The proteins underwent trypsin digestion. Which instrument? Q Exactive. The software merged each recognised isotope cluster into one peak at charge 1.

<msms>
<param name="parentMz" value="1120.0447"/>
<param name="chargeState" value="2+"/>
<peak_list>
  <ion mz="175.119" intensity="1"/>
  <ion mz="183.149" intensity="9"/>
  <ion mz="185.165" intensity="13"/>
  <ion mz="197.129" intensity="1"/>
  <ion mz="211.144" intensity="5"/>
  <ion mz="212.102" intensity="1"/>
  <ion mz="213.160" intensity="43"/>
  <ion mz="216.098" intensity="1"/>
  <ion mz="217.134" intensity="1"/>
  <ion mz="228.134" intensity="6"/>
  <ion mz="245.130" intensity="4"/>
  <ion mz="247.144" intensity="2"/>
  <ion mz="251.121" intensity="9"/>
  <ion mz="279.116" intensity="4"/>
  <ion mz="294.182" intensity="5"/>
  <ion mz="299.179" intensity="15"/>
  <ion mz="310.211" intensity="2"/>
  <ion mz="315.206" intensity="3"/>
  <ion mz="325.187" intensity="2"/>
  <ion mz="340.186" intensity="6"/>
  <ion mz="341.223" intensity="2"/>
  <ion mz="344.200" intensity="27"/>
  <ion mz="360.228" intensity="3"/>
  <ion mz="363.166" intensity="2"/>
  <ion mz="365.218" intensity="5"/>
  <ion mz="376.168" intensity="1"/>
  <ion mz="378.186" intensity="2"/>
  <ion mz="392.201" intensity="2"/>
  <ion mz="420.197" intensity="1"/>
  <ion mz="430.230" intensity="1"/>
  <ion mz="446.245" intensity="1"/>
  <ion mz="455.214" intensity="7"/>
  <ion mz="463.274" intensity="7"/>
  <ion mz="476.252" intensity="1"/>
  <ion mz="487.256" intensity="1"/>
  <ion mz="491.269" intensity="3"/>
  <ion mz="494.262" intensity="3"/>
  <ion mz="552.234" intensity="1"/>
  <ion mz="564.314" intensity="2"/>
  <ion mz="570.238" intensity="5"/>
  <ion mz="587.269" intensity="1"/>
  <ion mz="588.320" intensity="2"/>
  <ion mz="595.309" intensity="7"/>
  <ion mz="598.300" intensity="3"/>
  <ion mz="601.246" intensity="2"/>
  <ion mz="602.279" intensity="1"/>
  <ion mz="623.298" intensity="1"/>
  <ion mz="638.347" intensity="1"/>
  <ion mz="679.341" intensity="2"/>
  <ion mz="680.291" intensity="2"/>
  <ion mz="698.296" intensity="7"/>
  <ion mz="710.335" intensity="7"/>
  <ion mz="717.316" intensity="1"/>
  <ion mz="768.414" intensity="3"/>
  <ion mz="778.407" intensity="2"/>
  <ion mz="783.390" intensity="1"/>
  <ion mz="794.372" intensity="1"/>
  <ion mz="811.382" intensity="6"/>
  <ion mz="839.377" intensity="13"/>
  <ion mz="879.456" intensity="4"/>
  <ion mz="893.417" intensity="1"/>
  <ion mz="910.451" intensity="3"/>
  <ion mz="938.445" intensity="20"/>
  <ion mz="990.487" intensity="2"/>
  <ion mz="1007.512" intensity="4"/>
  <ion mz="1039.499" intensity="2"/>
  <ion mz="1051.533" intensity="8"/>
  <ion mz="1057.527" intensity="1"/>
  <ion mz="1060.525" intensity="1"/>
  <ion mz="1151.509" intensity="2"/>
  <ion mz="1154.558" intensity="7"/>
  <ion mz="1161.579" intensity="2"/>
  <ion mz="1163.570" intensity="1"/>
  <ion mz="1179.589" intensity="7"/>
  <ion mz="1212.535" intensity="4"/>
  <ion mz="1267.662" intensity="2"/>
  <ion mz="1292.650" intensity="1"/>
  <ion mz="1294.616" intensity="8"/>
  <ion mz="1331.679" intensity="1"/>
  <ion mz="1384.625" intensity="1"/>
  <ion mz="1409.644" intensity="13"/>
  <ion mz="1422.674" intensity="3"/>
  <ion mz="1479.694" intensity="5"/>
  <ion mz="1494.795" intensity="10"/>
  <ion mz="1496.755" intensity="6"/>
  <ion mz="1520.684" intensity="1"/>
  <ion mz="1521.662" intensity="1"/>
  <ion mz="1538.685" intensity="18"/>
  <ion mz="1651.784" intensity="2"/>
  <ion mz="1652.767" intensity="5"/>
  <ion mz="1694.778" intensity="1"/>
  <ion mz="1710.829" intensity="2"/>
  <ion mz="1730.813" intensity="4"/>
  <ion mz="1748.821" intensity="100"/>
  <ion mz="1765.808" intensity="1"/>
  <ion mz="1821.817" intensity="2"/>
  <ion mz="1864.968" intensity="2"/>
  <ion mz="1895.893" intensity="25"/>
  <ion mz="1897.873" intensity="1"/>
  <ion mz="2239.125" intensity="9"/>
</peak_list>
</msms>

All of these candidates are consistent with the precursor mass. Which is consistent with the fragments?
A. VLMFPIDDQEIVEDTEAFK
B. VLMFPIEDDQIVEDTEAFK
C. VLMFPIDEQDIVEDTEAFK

The peptide is VLMFPIEDDQIVEDTEAFK (B). b and y ions matched: 16 for A, 19 for B and 17 for C.

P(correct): 0.99
Assignments:
183.15,internal PI-CO
185.17,a(2)
211.14,internal PI
213.16,b(2)
245.13,internal LM
251.12,internal MF-CO
279.12,internal MF
294.18,y(2)
340.19,internal PIE
344.20,b(3)
365.22,y(3)
376.17,internal MFP
392.20,internal LMF
455.21,internal PIED
463.27,a(4)
476.25,y(4)-H2O
487.26,internal FPIE
491.27,b(4)
494.26,y(4)
570.24,internal PIEDD
588.32,b(5)
595.31,y(5)
698.30,internal PIEDDQ
710.34,y(6)
839.38,y(7)
938.45,y(8)
1051.53,y(9)
1161.58,y(10)-H2O
1179.59,y(10)
1294.62,y(11)
1409.64,y(12)
1520.68,y(13)-H2O
1521.66,y(13)-NH3
1538.69,y(13)
1651.78,y(14)
1730.81,y(15)-H2O
1748.82,y(15)
1895.89,y(16)